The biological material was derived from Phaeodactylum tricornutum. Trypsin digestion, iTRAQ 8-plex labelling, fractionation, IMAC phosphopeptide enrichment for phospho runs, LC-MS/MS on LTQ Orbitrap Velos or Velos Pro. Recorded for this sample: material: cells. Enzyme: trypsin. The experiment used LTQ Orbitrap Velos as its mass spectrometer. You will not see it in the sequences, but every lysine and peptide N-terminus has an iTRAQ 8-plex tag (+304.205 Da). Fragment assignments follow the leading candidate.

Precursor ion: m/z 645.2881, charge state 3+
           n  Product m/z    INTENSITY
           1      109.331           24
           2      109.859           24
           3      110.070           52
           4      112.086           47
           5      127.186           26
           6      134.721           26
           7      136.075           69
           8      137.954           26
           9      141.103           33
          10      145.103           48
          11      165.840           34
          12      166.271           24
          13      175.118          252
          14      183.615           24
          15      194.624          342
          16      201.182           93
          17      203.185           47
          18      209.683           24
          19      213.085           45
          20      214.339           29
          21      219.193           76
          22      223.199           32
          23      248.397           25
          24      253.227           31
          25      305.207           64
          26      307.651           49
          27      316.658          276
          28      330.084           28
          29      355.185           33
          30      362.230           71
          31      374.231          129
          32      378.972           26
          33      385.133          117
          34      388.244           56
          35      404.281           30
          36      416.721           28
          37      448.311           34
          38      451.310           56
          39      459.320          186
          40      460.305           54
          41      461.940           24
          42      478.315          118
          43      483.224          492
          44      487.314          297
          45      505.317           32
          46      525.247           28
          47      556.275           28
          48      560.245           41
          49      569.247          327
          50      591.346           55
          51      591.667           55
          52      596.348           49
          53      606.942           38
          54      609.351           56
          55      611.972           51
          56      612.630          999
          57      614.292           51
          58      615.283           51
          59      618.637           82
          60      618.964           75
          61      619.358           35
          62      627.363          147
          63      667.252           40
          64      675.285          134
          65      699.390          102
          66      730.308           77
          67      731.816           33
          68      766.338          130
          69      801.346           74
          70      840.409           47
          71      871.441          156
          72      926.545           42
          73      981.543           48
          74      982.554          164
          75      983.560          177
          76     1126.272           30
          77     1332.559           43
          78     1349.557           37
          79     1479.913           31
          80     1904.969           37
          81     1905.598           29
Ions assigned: 175.12 y1 | 388.24 y3 | 194.62 y3++ | 316.66 y5++ | 483.22 y8++ | 569.25 y10++ | 1349.56 y12 | 675.29 y12++ | 614.29 y5-H2O | 615.28 y5-NH3 | 307.65 y5-H2O++ | 730.31 y6-NH3 | 801.35 y7-NH3 | 560.25 y10-H2O++ | 487.31 b2-H3PO4 | 699.39 b4-H3PO4 | 871.44 b6-H3PO4 | 612.63 p-H3PO4+++ | 213.09 int(PD) | 385.13 int(PDGD) | 112.09 imm R-NH3
Assignment: S[Phospho]IPDGDFADEDGRR
Est. probability: 90%
Also possible: none close
Modifications: phosphorylation on S1 | Molecular formula: C70[13C]7H121N23[15N]O32P | Calculated mass: 1932.8522 Da | Precursor mass error: -5.0 ppm | Cleavages seen: 6 of 13 | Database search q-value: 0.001 | Residues whose order the peaks leave open: S1-I2, P3-D4, G5-D6, F7-D9, E10-D11, G12-R13